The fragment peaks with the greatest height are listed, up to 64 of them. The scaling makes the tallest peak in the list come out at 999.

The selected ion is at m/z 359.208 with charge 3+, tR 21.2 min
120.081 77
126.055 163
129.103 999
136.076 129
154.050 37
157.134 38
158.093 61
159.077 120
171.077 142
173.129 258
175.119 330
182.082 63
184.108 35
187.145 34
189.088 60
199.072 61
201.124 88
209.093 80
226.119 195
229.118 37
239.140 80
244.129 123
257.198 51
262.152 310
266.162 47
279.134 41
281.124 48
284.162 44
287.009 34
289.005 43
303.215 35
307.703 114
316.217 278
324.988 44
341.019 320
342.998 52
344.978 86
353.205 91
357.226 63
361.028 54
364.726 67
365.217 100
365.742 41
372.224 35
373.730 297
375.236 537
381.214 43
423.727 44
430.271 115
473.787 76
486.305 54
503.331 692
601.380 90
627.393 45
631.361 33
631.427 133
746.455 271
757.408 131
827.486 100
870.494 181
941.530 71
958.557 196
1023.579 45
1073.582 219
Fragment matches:
* 175.119 = y_1
* 262.152 = y_2
* 375.236 = y_3
* 503.331 = y_4
* 631.427 = y_5
* 316.217 = y_5++
* 746.455 = y_6
* 373.730 = y_6++
* 430.271 = y_7++
* 473.787 = y_8++
* 158.093 = y_1-NH3
* 357.226 = y_3-H2O
* 486.305 = y_4-NH3
* 307.703 = y_5-NH3++
* 364.726 = y_6-H2O++
* 365.217 = y_6-NH3++
* 199.072 = b_2-H2O
* 189.088 = a_2
* 353.205 = p-H2O+++
* 173.129 = internal-SI-CO
* 201.124 = internal-SI
* 229.118 = internal-ID
* 244.129 = internal-DK
* 257.198 = internal-KK
* 372.224 = internal-DKK
Matches:
1. ESIDKKISR - 99%
Mods: none
Chemical formula: C45H82N14O16
Bonds covered: 8 of 8
Protein: Charged multivesicular body protein 5 (CHMP5, Q9NZZ3)
Position in protein: 29-37
Taxon: Homo sapiens
Neutral mass: 1074.602 Da

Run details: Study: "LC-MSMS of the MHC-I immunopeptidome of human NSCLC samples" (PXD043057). Sample organism: Homo sapiens. Experimental condition: material: lung tumor tissue; clinical group: non-small cell lung carcinoma; extract: MHC class I immunoprecipitation (W6/32), eluted peptides. The samples were not digested with a protease. Run on orbitrap.